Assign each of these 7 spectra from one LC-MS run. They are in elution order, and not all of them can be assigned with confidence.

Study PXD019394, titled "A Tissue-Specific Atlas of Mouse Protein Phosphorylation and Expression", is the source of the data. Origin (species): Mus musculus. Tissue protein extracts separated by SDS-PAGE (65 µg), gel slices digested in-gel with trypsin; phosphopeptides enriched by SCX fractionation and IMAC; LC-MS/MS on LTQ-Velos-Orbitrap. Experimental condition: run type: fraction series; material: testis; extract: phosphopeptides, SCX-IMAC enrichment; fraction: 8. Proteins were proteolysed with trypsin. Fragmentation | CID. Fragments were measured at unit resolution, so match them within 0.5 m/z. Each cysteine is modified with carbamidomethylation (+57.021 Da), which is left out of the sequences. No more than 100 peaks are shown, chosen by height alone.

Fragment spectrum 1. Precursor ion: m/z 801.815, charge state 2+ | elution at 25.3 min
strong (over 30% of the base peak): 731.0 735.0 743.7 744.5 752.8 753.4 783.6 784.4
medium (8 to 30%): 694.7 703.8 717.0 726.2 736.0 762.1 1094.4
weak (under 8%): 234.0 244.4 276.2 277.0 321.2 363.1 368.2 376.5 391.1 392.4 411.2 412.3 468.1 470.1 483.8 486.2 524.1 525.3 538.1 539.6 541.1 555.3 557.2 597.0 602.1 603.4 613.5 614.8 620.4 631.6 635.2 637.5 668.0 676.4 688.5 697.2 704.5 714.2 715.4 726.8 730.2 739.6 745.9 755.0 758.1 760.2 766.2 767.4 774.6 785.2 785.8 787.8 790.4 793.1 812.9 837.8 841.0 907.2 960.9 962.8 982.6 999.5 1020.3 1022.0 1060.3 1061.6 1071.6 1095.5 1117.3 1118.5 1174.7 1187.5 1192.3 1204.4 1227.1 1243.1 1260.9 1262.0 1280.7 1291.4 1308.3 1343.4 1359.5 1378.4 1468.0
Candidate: HSSSSGPGNT(ph)SIS(ph)PK
Conf.: 0.55
Lower-ranked matches: HSSSSGPGNTS(ph)IS(ph)PK (confidence 0.40)
The peaks do not settle the modification site.
Species: Mus musculus
Measured neutral mass: 1601.615 Da
Marked peaks, taking the likeliest candidate: y2 244.4, y3 411.2, y3 13C 412.3, b5-H2O 468.1, b5 486.2, precursor-H3PO4^2 752.8, y9 1060.3, b12-H3PO4 1094.4, b12-H3PO4 13C 1095.5, y13-H3PO4 1280.7, y12 1291.4, b13 1359.5, y13 1378.4

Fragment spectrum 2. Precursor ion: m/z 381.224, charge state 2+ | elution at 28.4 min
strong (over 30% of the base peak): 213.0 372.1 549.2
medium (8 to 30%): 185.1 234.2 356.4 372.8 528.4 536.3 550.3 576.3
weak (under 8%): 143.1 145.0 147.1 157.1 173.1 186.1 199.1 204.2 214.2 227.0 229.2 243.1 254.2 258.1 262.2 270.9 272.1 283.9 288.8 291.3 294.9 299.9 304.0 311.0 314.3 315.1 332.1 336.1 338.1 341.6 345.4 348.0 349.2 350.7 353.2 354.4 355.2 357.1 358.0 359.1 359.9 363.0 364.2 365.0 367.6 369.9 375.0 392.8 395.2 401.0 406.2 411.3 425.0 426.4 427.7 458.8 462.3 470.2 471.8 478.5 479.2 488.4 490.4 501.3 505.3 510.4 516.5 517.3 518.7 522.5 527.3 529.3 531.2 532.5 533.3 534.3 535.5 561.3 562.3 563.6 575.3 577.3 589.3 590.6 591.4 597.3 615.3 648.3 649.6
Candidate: unidentified
Measured neutral mass: 760.433 Da

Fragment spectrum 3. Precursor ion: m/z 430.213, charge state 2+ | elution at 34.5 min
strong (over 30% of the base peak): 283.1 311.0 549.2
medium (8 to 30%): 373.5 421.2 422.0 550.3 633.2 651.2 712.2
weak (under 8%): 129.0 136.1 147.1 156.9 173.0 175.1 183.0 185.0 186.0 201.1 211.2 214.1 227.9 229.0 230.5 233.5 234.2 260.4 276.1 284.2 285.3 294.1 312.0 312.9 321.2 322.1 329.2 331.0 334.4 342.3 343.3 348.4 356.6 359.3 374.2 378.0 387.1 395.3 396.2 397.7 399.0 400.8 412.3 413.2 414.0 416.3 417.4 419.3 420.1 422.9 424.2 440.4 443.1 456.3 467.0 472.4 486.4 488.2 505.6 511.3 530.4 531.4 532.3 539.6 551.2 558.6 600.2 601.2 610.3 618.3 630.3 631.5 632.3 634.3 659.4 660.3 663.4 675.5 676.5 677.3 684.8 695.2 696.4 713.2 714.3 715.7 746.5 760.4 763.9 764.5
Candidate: FYDLSSK
Conf.: 0.55
Measured neutral mass: 858.411 Da
Marked peaks: imm(Y) 136.1, a2 283.1, b2 311.0, y3 321.2, precursor-H2O^2 421.2, y5 549.2, y5 13C 550.3, y6 712.2

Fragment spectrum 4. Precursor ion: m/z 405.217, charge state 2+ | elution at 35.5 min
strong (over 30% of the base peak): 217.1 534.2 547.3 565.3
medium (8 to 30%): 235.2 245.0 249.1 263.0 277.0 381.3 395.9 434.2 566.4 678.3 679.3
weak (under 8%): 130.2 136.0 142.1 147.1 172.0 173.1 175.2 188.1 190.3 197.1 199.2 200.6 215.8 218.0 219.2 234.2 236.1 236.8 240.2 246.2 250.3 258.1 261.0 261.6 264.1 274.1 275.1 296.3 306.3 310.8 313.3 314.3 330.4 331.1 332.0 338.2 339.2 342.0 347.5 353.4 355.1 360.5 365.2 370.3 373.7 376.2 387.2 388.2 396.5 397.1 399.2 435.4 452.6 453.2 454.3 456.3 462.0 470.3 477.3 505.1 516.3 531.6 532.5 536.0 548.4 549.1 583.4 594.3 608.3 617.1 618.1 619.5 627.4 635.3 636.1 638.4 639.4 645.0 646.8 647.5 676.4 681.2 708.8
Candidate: no reliable match
Measured neutral mass: 808.419 Da

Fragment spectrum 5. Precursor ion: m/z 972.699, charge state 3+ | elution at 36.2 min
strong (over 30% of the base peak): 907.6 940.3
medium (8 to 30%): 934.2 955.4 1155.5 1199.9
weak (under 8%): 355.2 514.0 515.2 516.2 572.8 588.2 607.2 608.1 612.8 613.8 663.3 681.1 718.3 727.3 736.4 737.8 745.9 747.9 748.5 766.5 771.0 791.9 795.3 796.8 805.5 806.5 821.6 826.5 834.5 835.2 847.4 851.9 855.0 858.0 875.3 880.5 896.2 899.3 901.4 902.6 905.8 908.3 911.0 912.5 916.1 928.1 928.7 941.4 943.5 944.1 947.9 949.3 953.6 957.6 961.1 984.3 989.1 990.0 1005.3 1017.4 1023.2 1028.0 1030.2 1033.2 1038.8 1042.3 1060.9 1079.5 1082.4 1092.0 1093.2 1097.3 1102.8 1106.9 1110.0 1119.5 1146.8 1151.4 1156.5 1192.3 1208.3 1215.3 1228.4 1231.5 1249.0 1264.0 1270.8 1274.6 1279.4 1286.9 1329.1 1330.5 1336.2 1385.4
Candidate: MEEKYGGDS(ph)DHPS(ph)DGETSVQPMMTK
Conf.: 0.55
Lower-ranked matches: MEEKY(ph)GGDSDHPS(ph)DGETSVQPMMTK (confidence 0.10)
The peaks do not settle the modification site.
Measured neutral mass: 2915.075 Da
Marked peaks, taking the likeliest candidate: y5 607.2, b5 681.1, precursor-H3PO4^3 940.3, b16^2 947.9, y10 1151.4, b20^2 1155.5, b10 1192.3, y21^2 1199.9, y22^2 1264.0

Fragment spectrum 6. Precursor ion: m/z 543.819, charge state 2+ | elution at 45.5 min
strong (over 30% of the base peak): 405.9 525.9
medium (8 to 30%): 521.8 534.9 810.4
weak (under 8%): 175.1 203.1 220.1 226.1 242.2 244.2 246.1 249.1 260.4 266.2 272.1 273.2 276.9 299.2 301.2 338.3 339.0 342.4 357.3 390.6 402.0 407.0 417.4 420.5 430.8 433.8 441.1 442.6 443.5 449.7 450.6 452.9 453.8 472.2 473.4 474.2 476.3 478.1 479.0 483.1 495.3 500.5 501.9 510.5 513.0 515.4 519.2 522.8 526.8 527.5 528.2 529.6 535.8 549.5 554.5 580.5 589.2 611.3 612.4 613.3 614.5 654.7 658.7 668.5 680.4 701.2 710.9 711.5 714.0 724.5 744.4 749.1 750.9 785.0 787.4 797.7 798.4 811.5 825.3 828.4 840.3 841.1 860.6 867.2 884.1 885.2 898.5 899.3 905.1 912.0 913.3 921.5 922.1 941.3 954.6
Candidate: no peptide assigned
Measured neutral mass: 1085.623 Da

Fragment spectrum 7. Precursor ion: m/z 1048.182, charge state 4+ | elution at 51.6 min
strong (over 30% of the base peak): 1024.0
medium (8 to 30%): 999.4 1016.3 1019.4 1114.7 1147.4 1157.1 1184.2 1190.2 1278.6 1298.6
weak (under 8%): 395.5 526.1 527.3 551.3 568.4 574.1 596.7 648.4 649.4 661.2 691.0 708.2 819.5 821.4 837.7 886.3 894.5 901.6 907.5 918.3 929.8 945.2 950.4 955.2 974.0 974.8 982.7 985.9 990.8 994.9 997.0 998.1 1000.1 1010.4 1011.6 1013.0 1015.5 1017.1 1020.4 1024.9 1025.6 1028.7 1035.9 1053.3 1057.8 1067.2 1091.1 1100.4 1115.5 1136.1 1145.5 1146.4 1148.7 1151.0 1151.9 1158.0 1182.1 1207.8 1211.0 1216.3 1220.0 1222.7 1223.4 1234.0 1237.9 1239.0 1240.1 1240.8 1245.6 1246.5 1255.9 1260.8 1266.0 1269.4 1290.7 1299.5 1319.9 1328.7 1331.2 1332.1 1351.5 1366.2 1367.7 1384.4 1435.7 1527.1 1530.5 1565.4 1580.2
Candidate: AQSASVES(ph)IPEVLEECTSPADHS(ph)DSASVHDMDYVNPR
Conf.: 0.05
Lower-ranked matches: AQSAS(ph)VES(ph)IPEVLEECTSPADHSDSASVHDMDYVNPR (confidence 0.05); AQSASVES(ph)IPEVLEECTSPADHSDS(ph)ASVHDMDYVNPR (confidence 0.05); AQSAS(ph)VESIPEVLEECTSPADHS(ph)DSASVHDMDYVNPR (confidence 0.05)
The peaks do not settle the modification site.
Measured neutral mass: 4188.699 Da
Marked peaks, taking the likeliest candidate: y5 648.4, b18-H3PO4^2 950.4, precursor-H3PO4^4 1024.0, y9 1146.4, y10 1245.6, y10 13C 1246.5, b12 1278.6, y35-H3PO4^3 1298.6